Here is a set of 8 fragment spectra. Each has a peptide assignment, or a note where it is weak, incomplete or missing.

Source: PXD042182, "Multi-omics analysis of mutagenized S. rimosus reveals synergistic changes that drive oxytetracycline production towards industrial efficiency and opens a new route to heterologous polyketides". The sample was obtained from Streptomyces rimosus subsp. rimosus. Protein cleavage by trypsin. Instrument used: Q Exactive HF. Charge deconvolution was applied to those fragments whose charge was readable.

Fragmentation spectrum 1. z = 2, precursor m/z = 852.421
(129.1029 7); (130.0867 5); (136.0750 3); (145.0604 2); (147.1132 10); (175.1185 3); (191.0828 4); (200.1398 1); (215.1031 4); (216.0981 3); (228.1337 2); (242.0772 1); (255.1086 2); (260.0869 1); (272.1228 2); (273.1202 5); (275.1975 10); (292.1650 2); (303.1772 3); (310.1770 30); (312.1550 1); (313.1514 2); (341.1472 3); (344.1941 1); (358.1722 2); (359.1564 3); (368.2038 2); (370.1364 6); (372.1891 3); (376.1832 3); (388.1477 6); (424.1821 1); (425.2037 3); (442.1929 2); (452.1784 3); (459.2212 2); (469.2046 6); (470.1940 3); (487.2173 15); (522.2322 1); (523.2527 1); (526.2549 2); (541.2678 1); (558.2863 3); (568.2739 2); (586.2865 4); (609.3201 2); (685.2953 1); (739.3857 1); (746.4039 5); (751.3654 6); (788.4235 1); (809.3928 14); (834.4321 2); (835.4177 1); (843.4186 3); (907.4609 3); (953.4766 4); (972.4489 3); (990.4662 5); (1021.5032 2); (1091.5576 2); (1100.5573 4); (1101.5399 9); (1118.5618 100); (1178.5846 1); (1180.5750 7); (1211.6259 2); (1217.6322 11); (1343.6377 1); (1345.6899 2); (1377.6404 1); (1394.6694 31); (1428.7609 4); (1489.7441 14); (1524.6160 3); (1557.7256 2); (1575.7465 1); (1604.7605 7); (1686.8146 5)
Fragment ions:
147.1132 → y1 +K
310.1770 → y2 +Y
425.2037 → y3 +D
526.2549 → y4 +T
751.3654 → y6 +PQ
907.4609 → y7 +R
1021.5032 → y8 +N
1118.5618 → y9 +P
1217.6322 → y10 +V
609.3201 → y10 2+
1345.6899 → y11 +Q
1489.7441 → y13 +GS
1604.7605 → y14 +D
215.1031 → b2 +VD
272.1228 → b3 +G
359.1564 → b4 +S
487.2173 → b5 +Q
586.2865 → b6 +V
953.4766 → b9 +PNR
1178.5846 → b11 +PQ
1394.6694 → b13 +TD
1557.7256 → b14 +Y
129.1029 → y1-H2O
130.0867 → y1-NH3
292.1650 → y2-H2O
1100.5573 → y9-H2O
1101.5399 → y9-NH3
341.1472 → b4-H2O
469.2046 → b5-H2O
470.1940 → b5-NH3
568.2739 → b6-H2O
1377.6404 → b13-NH3
459.2212 → a5
558.2863 → a6
843.4186 → parent-H2O 2+
145.0604 → int. GS
200.1398 → int. QV-CO
216.0981 → int. SQ
228.1337 → int. QV
242.0772 → int. DGS-H2O
255.1086 → int. GSQ-H2O
260.0869 → int. DGS
273.1202 → int. GSQ
368.2038 → int. PNR
372.1891 → int. GSQV
388.1477 → int. DGSQ
442.1929 → int. PQTD
136.0750 → imm Y
Peptide call: VDGSQVPNRPQTDYK
Confidence in the match: 99%
Modifications: none
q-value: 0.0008
Source protein: Sulfurtransferase (SRIMR7_16605, A0ABY3Z0J4)

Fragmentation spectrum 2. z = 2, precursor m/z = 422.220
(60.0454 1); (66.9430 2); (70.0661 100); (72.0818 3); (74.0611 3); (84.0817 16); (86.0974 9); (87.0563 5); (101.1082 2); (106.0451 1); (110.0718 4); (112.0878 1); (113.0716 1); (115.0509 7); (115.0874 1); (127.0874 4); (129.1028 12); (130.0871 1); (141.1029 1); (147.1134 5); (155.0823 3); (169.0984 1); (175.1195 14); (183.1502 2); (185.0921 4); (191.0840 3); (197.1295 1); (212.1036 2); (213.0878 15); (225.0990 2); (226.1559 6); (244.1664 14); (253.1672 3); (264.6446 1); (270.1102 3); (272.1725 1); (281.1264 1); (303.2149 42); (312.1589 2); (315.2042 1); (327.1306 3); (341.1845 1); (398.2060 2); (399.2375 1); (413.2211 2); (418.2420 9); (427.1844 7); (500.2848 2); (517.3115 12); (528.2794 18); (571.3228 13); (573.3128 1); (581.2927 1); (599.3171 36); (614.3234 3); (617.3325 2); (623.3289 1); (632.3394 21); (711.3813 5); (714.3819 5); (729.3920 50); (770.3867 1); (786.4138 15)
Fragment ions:
175.1195 → y1 +R
303.2149 → y2 +K
418.2420 → y3 +D
517.3115 → y4 +V
632.3394 → y5 +D
729.3920 → y6 +P
786.4138 → y7 +G
115.0509 → b2 +GG
212.1036 → b3 +P
327.1306 → b4 +D
500.2848 → y4-NH3
614.3234 → y5-H2O
711.3813 → y6-H2O
87.0563 → a2
127.0874 → int. GP-CO
155.0823 → int. GP
185.0921 → int. PD-CO
213.0878 → int. PD
270.1102 → int. GPD
312.1589 → int. PDV
427.1844 → int. PDVD
70.0661 → imm P
72.0818 → imm V
84.0817 → imm K-NH3
101.1082 → imm K
112.0878 → imm R-NH3
Peptide call: GGPDVDKR
Confidence in the match: 99%
Modifications: none
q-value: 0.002
Source protein: Large ribosomal subunit protein bL9 (rplI, A0ABY3Z316)

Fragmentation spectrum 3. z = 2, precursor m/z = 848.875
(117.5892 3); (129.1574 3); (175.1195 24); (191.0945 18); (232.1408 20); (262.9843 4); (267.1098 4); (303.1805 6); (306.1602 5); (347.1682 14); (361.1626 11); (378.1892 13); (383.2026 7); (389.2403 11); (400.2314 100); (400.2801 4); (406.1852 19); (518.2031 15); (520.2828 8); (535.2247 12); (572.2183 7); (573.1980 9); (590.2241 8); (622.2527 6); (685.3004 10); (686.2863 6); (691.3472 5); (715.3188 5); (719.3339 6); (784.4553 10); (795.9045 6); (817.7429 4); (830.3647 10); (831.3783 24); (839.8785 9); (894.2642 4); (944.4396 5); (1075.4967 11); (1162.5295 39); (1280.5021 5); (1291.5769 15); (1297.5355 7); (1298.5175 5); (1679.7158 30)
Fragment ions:
175.1195 → y1 +R
303.1805 → y2 +Q
400.2314 → y3 +P
1075.4967 → y10
1162.5295 → y11 +S
1291.5769 → y12 +E
406.1852 → b4
535.2247 → b5 +E
622.2527 → b6 +S
1297.5355 → b13
383.2026 → y3-NH3
944.4396 → y8-NH3
518.2031 → b5-NH3
1280.5021 → b13-NH3
378.1892 → a4
839.8785 → parent-H2O 2+
267.1098 → int. HE
Peptide call: [Delta:H(2)C(2)]-QGGHESGGNFANDPQR
Confidence in the match: 35%

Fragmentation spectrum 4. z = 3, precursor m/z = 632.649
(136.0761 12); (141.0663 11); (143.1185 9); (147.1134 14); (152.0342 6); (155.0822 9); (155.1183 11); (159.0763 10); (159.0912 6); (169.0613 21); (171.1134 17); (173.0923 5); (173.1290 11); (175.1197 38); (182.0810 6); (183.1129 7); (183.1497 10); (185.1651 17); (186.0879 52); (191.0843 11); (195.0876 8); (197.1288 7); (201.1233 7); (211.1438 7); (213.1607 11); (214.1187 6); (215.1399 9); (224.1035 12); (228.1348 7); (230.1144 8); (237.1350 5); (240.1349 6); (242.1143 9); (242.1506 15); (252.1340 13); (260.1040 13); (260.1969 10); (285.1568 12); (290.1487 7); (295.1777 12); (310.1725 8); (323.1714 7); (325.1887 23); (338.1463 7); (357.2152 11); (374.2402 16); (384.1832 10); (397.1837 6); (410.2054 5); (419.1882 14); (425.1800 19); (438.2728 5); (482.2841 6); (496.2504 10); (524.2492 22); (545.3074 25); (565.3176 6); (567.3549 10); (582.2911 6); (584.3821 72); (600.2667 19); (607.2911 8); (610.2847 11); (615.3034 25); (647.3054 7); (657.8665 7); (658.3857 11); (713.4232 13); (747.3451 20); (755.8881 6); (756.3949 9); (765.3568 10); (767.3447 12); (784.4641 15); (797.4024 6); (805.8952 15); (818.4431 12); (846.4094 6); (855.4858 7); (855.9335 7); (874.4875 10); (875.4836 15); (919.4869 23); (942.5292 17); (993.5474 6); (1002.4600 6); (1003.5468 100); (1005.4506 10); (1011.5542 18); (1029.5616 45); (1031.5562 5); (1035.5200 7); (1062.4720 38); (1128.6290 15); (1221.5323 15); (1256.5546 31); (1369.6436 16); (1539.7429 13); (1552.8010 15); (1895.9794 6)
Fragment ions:
175.1197 → y1 +R
290.1487 → y2 +D
419.1882 → y3 +E
647.3054 → y5 +ID
1005.4506 → y9
1062.4720 → y10 +G
600.2667 → y11 2+ +H
1256.5546 → y12 +G
1369.6436 → y13 +L
1539.7429 → y15 +AV
805.8952 → y16 2+ +A
186.0879 → b2 +GQ
285.1568 → b3 +V
169.0613 → b2-NH3
410.2054 → b5-NH3
230.1144 → int. GAT
242.1506 → int. VAA
Peptide call: GQVAAVLGHGGATEIDEDR picked at isotope +1
Confidence in the match: 99%
Modifications: none
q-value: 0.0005
Source protein: Erythronolide synthase, modules 1 and 2 (eryA3, A0ABY3YTD1)

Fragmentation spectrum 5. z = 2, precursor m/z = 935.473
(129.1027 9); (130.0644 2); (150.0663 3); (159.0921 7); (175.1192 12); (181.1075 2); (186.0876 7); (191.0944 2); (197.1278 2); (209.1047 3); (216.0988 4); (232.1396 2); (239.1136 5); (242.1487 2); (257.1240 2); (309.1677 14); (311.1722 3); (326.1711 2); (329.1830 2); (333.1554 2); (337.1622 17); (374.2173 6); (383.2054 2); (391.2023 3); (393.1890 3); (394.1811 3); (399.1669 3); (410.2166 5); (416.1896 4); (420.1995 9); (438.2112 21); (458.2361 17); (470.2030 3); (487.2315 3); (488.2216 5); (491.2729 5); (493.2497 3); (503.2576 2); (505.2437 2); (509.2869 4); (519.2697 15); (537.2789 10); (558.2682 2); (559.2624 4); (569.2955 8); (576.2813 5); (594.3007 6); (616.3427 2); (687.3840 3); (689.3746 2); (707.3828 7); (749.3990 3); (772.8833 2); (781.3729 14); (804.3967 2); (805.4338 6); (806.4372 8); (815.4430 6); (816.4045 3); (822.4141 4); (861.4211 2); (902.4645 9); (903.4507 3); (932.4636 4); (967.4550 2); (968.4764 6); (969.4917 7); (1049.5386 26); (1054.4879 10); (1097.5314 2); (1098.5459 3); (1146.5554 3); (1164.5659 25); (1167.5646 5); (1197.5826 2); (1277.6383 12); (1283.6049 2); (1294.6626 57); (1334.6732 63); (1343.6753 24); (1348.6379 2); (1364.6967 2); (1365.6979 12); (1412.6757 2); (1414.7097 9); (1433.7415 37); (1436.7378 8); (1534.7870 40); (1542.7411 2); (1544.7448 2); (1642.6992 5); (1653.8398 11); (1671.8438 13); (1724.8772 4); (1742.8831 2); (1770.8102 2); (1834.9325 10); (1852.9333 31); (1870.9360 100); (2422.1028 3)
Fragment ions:
175.1192 → y1 +R
232.1396 → y2 +G
458.2361 → y4 +PE
805.4338 → y7 +PHL
1097.5314 → y9 +EY
1364.6967 → y12 +APV
186.0876 → b2 +AN
333.1554 → b3 +F
505.2437 → b5 +TA
576.2813 → b6 +A
416.1896 → b4-H2O
487.2315 → b5-H2O
488.2216 → b5-NH3
558.2682 → b6-H2O
806.4372 → y7 iso1
1365.6979 → y12 iso1
Peptide call: ANFTAAPVEYPHLPEGR picked at isotope +1
Confidence in the match: 85%
Modifications: none
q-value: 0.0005
Source protein: Formate dehydrogenase H (fdhF, A0ABY3Z8J0)

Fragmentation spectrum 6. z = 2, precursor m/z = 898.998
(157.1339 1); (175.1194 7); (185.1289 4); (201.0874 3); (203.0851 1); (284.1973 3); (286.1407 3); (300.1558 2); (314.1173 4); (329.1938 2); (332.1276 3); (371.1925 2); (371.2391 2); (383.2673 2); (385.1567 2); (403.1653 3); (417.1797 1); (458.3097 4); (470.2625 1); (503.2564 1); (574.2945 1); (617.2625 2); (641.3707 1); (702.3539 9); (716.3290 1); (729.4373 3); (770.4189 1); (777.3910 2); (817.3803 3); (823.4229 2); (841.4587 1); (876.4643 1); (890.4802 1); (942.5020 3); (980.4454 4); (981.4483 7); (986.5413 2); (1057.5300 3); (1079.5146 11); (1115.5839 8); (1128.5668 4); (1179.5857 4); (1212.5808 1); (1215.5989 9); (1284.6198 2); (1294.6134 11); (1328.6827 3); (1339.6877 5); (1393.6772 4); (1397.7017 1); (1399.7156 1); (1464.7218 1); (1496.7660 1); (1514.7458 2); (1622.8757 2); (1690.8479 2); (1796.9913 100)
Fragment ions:
175.1194 → y1 +R
458.3097 → y4 +AVI
729.4373 → y6 +RD
986.5413 → y9 +AAD
1115.5839 → y10 +E
185.1289 → b2 +AL
284.1973 → b3 +V
383.2673 → b4 +V
1339.6877 → b13
1622.8757 → b16 +AVI
1284.6198 → y12-NH3
1397.7017 → y13-NH3
1496.7660 → y14-NH3
157.1339 → a2
890.4802 → parent-NH3 2+
1796.9913 → parent
Peptide call: ALVVLADEAADRDAVIR
Confidence in the match: 99%
Modifications: none
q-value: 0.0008
Source protein: Long-chain-fatty-acid--CoA ligase (lcfB1, A0ABY3YSN3)

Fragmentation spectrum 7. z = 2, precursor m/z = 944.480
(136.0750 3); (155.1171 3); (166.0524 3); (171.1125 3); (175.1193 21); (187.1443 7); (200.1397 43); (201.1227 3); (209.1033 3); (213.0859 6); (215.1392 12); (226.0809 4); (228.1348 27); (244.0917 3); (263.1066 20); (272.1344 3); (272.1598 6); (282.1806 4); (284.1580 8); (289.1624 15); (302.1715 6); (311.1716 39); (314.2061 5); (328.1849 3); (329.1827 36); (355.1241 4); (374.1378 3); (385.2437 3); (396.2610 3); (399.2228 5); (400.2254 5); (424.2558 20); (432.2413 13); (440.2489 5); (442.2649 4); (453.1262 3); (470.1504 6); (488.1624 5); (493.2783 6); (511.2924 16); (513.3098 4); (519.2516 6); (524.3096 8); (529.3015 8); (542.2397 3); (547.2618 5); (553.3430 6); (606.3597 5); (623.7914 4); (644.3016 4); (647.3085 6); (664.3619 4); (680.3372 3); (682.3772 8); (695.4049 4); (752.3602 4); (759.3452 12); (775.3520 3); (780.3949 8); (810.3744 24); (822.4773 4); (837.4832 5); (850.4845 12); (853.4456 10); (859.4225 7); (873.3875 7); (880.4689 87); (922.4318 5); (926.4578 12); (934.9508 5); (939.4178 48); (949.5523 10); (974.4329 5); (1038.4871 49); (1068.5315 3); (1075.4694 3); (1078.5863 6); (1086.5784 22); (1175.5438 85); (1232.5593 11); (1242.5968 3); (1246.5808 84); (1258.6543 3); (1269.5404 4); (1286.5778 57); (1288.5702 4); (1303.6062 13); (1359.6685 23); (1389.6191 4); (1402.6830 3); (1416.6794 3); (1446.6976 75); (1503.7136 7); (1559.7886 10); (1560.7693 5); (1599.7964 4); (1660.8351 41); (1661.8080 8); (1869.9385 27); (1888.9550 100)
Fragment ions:
175.1193 → y1 +R
289.1624 → y2 +N
519.2516 → y4 +TE
647.3085 → y5 +Q
810.3744 → y6 +Y
939.4178 → y7 +E
1038.4871 → y8 +V
1175.5438 → y9 +H
1246.5808 → y10 +A
623.7914 → y10 2+
1359.6685 → y11 +I
680.3372 → y11 2+
1446.6976 → y12 +S
1559.7886 → y13 +I
780.3949 → y13 2+
1660.8351 → y14 +T
228.1348 → b2 +[Carbamidomethyl]-GI
329.1827 → b3 +T
442.2649 → b4 +I
529.3015 → b5 +S
850.4845 → b8 +IAH
949.5523 → b9 +V
1078.5863 → b10 +E
1599.7964 → b14
272.1344 → y2-NH3
311.1716 → b3-H2O
424.2558 → b4-H2O
511.2924 → b5-H2O
695.4049 → b7-H2O
200.1397 → a2
187.1443 → int. IT-CO
201.1227 → int. IS
209.1033 → int. AH
215.1392 → int. IT
226.0809 → int. EN-H2O
244.0917 → int. EN
272.1598 → int. SIA
302.1715 → int. TIS
314.2061 → int. ISI
385.2437 → int. ISIA
136.0750 → imm Y
Peptide call: [Carbamidomethyl]-GITISIAHVEYQTENR
Confidence in the match: 60%

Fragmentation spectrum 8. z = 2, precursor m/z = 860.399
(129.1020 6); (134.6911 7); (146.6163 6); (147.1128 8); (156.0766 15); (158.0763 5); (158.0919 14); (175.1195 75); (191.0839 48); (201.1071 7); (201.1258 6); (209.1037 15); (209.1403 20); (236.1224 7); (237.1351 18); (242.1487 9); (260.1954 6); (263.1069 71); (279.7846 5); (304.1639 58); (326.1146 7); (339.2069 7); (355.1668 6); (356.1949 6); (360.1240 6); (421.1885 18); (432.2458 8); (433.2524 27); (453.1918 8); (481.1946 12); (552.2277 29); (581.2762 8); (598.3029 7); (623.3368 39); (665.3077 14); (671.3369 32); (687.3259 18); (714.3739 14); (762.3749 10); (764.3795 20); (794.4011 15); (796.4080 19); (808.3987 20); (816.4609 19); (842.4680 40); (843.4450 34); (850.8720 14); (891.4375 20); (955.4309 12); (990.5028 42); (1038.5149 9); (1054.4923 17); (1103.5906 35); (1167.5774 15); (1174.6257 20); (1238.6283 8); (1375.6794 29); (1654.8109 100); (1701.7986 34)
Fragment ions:
175.1195 → y1 +R
671.3369 → y6
808.3987 → y7 +H
955.4309 → y8 +M[Oxidation]
1054.4923 → y9 +V
1167.5774 → y10 +I
1238.6283 → y11 +A
1375.6794 → y12 +H
481.1946 → b4
552.2277 → b5 +A
665.3077 → b6 +I
764.3795 → b7 +V
158.0919 → y1-NH3
990.5028 → y9-CH4SO
1103.5906 → y10-CH4SO
1174.6257 → y11-CH4SO
326.1146 → b3-H2O
201.1071 → a2
453.1918 → a4
421.1885 → int. PDHA
Peptide call: MPDHAIVM[Oxidation]HPGPMNR picked at isotope +1
Confidence in the match: 98%
Modifications: oxidation on M8
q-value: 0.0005
Source protein: Aspartate carbamoyltransferase (pyrB, A0ABY3ZA94)